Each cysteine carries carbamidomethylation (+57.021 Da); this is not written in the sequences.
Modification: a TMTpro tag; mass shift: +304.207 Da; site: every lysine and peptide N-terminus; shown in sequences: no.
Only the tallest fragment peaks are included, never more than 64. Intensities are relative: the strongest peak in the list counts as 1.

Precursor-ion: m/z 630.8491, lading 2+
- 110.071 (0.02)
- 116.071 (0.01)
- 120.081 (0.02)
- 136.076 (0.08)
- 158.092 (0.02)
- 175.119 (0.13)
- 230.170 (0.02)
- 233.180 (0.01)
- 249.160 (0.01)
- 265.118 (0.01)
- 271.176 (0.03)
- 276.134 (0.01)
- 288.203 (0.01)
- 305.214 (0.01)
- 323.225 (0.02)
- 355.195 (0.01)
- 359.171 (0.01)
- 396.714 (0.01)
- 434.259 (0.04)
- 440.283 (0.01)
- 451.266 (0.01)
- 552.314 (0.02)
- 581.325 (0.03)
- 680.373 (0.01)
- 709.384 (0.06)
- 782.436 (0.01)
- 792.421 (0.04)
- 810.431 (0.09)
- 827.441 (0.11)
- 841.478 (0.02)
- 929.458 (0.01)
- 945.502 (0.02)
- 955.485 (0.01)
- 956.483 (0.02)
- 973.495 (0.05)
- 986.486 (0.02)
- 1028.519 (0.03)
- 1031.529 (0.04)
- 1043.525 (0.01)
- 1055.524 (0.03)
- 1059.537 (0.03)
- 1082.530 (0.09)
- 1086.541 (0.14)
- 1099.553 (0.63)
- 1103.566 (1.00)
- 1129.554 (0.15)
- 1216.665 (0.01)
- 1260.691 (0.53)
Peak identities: 175.119 = y_1 | 288.203 = y_2 | 451.266 = y_3 | 552.314 = y_4 | 680.373 = y_5 | 827.441 = y_6 | 434.259 = b_1 | 581.325 = b_2 | 709.384 = b_3 | 810.431 = b_4 | 973.495 = b_5 | 158.092 = y_1-NH3 | 271.176 = y_2-NH3 | 792.421 = b_4-H2O | 955.485 = b_5-H2O | 782.436 = a_4 | 945.502 = a_5 | 1260.691 = parent | 120.081 = imm F | 136.076 = imm Y | 305.214 = whole tag | 956.483 = b_5-H2O M+1
Top candidate: EFQTYIR
Conf.: confident, 99%
Elemental formula: C52[13C]7H90N12[15N]2O16
Share of listed intensity explained: 36%
Species: Rattus norvegicus
Observed mass: 1259.684 Da

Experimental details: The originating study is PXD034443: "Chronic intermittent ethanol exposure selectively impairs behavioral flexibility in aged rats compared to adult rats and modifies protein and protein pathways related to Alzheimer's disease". Organism of origin: Rattus norvegicus. Recorded for this sample: material: hippocampus; time: aged (70 weeks old at start); tmt mix: ethanol gavage and water gavage rats; fraction: 1. Enzymatic digestion was performed using trypsin. Instrument = Q Exactive HF.